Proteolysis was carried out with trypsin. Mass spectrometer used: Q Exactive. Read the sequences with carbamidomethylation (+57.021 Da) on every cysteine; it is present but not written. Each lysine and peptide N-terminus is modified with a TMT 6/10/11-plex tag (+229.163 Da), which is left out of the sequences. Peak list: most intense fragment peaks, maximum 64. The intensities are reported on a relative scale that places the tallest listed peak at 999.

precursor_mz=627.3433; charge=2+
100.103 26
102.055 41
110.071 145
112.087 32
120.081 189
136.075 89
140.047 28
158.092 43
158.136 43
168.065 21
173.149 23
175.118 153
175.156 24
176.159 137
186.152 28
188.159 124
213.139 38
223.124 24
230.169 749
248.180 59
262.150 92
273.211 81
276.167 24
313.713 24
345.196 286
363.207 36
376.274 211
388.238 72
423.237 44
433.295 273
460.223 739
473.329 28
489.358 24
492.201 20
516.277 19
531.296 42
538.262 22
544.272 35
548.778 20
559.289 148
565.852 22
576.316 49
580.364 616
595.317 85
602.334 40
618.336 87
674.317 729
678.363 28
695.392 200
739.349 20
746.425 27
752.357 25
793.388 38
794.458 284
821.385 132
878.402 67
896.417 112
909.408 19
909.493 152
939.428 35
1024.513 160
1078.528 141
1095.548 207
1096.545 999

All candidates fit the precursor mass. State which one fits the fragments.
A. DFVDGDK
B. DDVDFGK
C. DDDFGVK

DDVDFGK, candidate B.

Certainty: 99%
Annotation: 230.169 is tag ion | 460.223 is b2+ | 674.317 is b4+ | 580.364 is y3+ | 345.196 is b1+ | 794.458 is y5+ | 433.295 is y2+ | 376.274 is y1+ | 695.392 is y4+ | 120.081 is immonium F | 559.289 is b3+ | 821.385 is b5+ | 618.336 is precursor-H2O++ | 878.402 is b6+ | 531.296 is a3+ | 793.388 is a5+ | 678.363 is y4-NH3+